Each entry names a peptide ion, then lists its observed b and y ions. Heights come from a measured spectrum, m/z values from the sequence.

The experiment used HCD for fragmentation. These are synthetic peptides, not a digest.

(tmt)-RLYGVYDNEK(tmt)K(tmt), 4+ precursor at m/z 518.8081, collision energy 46
[193.6393,35.0] "b1^2"
[250.1813,4.0] "b2^2"
[288.1969,4.0] "y3^3"
[331.7130,6.0] "b3^2"
[360.2237,39.0] "b4^2"
[367.2704,15.0] "y2^2"
[376.2757,100.0] "y1"
[386.2713,29.0] "b1"
[409.7579,14.0] "b5^2"
[431.7917,7.0] "y3^2"
[488.8132,39.0] "y4^2"
[491.2896,13.0] "b6^2"
[546.3267,31.0] "y5^2"
[548.8030,76.0] "b7^2"
[605.8245,11.0] "b8^2"
[627.8583,25.0] "y6^2"
[662.4187,5.0] "b3"
[670.3458,7.0] "b9^2"
[705.9033,8.0] "y8^2"
[719.4402,34.0] "b4"
[818.5086,28.0] "b5"
[981.5719,7.0] "b6"
[1096.5989,31.0] "b7"
[1210.6418,6.0] "b8"
[1339.6843,8.0] "b9"

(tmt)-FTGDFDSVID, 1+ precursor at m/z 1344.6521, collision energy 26
[377.2386,10.0] "b1"
[478.2863,9.0] "b2"
[535.3077,4.0] "b3"
[650.3347,55.0] "b4"
[797.4031,13.0] "b5"
[912.4301,100.0] "b6"
[999.4621,38.0] "b7"
[1098.5305,99.0] "b8"
[1211.6146,98.0] "b9"

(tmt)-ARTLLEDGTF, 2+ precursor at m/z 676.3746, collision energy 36
[166.0863,22.0] "y1"
[267.1339,10.0] "y2"
[301.2073,3.0] "b1"
[392.7657,7.0] "b5^2"
[457.2870,18.0] "b6^2"
[514.8005,100.0] "b7^2"
[543.3113,22.0] "b8^2"
[593.8351,15.0] "b9^2"
[671.4402,4.0] "b4"
[784.5242,5.0] "b5"
[913.5668,9.0] "b6"
[1028.5938,19.0] "b7"
[1051.5419,2.0] "y9"
[1085.6152,13.0] "b8"
[1186.6630,2.0] "b9"

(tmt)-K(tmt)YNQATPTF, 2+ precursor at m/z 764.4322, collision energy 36
[166.0863,4.0] "y1"
[267.1339,25.0] "y2"
[364.1867,38.0] "y3"
[465.2344,6.0] "y4"
[496.8001,71.0] "b4^2"
[532.3187,100.0] "b5^2"
[582.8425,85.0] "b6^2"
[587.4281,19.0] "b1"
[631.3689,2.0] "b7^2"
[681.8927,11.0] "b8^2"
[750.4915,6.0] "b2"
[864.5344,16.0] "b3"
[992.5930,30.0] "b4"
[1063.6300,36.0] "b5"
[1164.6777,31.0] "b6"

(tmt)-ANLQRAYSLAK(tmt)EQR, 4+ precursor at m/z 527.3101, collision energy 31
[175.1190,18.0] "y1"
[301.2073,2.0] "b1"
[303.1775,74.0] "y2"
[395.2426,1.0] "y4^2"
[406.7506,7.0] "b5^2"
[415.2502,7.0] "b2"
[430.7612,3.0] "y5^2"
[442.2692,2.0] "b6^2"
[487.3032,5.0] "y6^2"
[523.8008,6.0] "b7^2"
[526.9686,17.0] "y11^3"
[530.8193,11.0] "y7^2"
[559.0067,15.0] "b11^3"
[567.3169,7.0] "b8^2"
[602.0209,100.0] "b12^3"
[612.3509,10.0] "y8^2"
[623.8589,5.0] "b9^2"
[644.7071,20.0] "b13^3"
[647.8694,13.0] "y9^2"
[659.3774,2.0] "b10^2"

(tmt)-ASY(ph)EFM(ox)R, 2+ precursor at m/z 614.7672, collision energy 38
[175.1190,94.0] "y1"
[301.2073,38.0] "b1"
[322.1544,7.0] "y2"
[388.2393,14.0] "b2"
[469.2228,6.0] "y3"
[631.2690,22.0] "b3"
[760.3116,100.0] "b4"
[907.3800,66.0] "b5"

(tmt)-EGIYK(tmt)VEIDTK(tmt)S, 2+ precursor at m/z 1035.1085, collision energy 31
[359.2128,10.0] "b1"
[463.3078,10.0] "y2"
[529.3184,16.0] "b3"
[564.3555,100.0] "y3"
[679.3824,15.0] "y4"
[689.4213,6.0] "y8^2"
[692.3817,13.0] "b4"
[753.4344,28.0] "b9^2"
[770.9530,12.0] "y9^2"
[792.4664,20.0] "y5"
[856.0057,45.0] "y11^2"
[921.5090,18.0] "y6"
[982.5872,57.0] "b11^2"
[1020.5775,22.0] "y7"
[1049.6395,22.0] "b5"
[1148.7080,16.0] "b6"
[1277.7506,18.0] "b7"
[1390.8346,13.0] "b8"
[1505.8616,52.0] "b9"

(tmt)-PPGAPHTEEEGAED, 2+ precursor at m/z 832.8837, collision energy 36
[444.2505,55.0] "b7^2"
[481.2972,13.0] "b3"
[508.7718,59.0] "b8^2"
[552.3343,100.0] "b4"
[573.2931,81.0] "b9^2"
[637.8144,50.0] "b10^2"
[649.3871,15.0] "b5"
[666.3251,68.0] "b11^2"
[701.8436,24.0] "b12^2"
[786.4460,38.0] "b6"
[887.4937,10.0] "b7"
[1016.5363,9.0] "b8"

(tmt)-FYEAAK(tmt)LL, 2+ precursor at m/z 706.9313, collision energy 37
[377.2386,70.0] "b1"
[540.3019,32.0] "b2"
[584.8420,100.0] "b6^2"
[602.4438,34.0] "y3"
[641.3840,57.0] "b7^2"
[669.3445,70.0] "b3"
[673.4810,30.0] "y4"
[740.3817,64.0] "b4"
[744.5181,58.0] "y5"
[811.4188,53.0] "b5"
[873.5607,41.0] "y6"
[1036.6240,69.0] "y7"

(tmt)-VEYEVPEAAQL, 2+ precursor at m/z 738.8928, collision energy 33
[132.1019,1.0] "y1"
[260.1605,8.0] "y2"
[329.2386,3.0] "b1"
[331.1976,2.0] "y3"
[402.2347,1.0] "y4"
[458.2812,5.0] "b2"
[621.3445,4.0] "b3"
[628.3301,7.0] "y6"
[750.3871,49.0] "b4"
[849.4556,100.0] "b5"
[946.5083,1.0] "b6"
[1075.5509,14.0] "b7"
[1146.5880,11.0] "b8"
[1217.6251,10.0] "b9"

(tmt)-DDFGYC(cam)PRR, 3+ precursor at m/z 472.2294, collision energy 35
[175.1190,52.0] "y1"
[214.6400,9.0] "y3^2"
[294.6554,6.0] "y4^2"
[331.2201,1.0] "y2"
[345.1971,15.0] "b1"
[376.1870,4.0] "y5^2"
[404.6978,8.0] "y6^2"
[428.2728,11.0] "y3"
[460.2241,83.0] "b2"
[478.2320,100.0] "y7^2"
[535.7454,18.0] "y8^2"
[588.3035,3.0] "y4"
[607.2925,10.0] "b3"
[620.7845,4.0] "b8^2"
[664.3140,42.0] "b4"
[808.3882,1.0] "y6"
[827.3773,10.0] "b5"
[987.4080,1.0] "b6"

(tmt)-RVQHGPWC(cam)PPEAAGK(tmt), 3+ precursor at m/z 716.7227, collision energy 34
[193.6393,1.0] "b1^2"
[252.6708,1.0] "y3^2"
[307.2028,4.0] "b3^2"
[375.7322,15.0] "b4^2"
[376.2757,44.0] "y1"
[386.2713,24.0] "b1"
[401.2370,23.0] "y6^2"
[404.2430,60.0] "b5^2"
[433.2972,68.0] "y2"
[449.7634,34.0] "y7^2"
[452.7693,35.0] "b6^2"
[485.3397,10.0] "b2"
[504.3343,71.0] "y3"
[545.8090,28.0] "b7^2"
[575.3714,80.0] "y4"
[613.3983,17.0] "b3"
[625.8243,13.0] "b8^2"
[674.3507,3.0] "b9^2"
[704.4140,43.0] "y5"
[750.4572,21.0] "b4"
[787.3984,2.0] "b11^2"
[801.4668,100.0] "y6"
[807.4787,25.0] "b5"
[898.5195,68.0] "y7"
[904.5314,7.0] "b6"
[1058.5502,5.0] "y8"
[1090.6107,11.0] "b7"
[1250.6414,2.0] "b8"